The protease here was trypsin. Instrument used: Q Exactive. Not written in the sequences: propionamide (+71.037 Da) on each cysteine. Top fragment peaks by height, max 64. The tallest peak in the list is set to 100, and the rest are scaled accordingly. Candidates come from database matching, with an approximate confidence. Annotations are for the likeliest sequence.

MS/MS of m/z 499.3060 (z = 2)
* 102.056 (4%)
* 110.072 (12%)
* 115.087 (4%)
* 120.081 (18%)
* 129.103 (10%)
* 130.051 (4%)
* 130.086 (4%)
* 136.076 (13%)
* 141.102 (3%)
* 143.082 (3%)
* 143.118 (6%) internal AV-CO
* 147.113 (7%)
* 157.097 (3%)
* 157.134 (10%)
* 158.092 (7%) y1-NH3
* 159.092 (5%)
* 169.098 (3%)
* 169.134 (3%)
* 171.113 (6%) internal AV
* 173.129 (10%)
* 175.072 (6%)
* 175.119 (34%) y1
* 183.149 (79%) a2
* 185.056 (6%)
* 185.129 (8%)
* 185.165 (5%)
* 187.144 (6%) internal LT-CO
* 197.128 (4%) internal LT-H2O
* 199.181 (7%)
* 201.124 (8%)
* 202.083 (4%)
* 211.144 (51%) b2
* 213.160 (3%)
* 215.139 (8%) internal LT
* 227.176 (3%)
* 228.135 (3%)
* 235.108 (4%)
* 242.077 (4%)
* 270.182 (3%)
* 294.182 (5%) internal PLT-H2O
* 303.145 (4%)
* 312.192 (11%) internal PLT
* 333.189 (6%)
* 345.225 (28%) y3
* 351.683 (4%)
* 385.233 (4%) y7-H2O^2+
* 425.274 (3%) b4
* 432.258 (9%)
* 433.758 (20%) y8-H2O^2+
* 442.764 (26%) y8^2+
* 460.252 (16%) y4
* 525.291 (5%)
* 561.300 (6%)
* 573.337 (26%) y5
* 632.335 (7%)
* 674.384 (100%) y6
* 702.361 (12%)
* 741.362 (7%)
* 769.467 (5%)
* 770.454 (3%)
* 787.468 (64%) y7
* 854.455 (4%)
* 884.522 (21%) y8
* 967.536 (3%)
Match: LPLTIDAVR
Probability: 99%
Alternatives: none close
Modifications: none | Mass error: +0.7 ppm | Order not shown by the fragments: A7-V8